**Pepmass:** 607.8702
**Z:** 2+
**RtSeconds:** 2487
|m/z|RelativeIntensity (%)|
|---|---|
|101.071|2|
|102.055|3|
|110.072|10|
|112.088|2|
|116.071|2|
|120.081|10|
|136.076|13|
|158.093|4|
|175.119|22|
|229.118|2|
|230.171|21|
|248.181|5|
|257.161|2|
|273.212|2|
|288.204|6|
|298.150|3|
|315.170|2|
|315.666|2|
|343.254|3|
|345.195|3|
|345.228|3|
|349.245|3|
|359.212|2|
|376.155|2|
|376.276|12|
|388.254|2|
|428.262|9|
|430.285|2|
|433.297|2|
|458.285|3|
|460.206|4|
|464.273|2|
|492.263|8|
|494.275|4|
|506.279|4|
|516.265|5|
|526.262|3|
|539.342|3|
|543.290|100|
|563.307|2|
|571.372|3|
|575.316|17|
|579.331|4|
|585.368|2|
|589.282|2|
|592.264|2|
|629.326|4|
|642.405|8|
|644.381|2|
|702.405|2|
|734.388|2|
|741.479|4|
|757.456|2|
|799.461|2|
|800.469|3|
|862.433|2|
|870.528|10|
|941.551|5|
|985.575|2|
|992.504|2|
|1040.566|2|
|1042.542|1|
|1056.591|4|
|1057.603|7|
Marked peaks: {"imm. E": 102.055, "imm. R-NH3": 112.088, "y1-NH3": 158.093, "y1": 175.119, "tag ion": 230.171, "y2-NH3": 257.161, "b1": 345.195, "y3": 345.228, "a2": 430.285, "b2": 458.285, "b3": 571.372, "b4": 642.405, "y6": 644.381, "b5": 741.479, "y7": 757.456, "b6": 870.528, "b7": 941.551}
Call: [TMT6plex]-DLLAVEAVR [0.99]
PTMs: a TMT 6/10/11-plex tag on the N-terminus | Precursor error: +2.1 ppm | Share of listed intensity explained: 26%

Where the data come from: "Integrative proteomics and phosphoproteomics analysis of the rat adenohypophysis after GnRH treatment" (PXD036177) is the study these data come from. Taxonomy: Rattus norvegicus. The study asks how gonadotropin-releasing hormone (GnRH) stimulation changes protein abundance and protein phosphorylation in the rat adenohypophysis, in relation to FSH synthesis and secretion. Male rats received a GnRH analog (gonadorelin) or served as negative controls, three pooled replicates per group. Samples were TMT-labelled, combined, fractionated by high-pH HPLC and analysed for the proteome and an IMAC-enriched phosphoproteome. Experimental condition: material: adenohypophysis; multiplexed conditions: negative control and GnRH (gonadorelin) treated. Proteolysis was carried out with trypsin. Spectra were acquired by HCD fragmentation; the instrument was Q Exactive HF.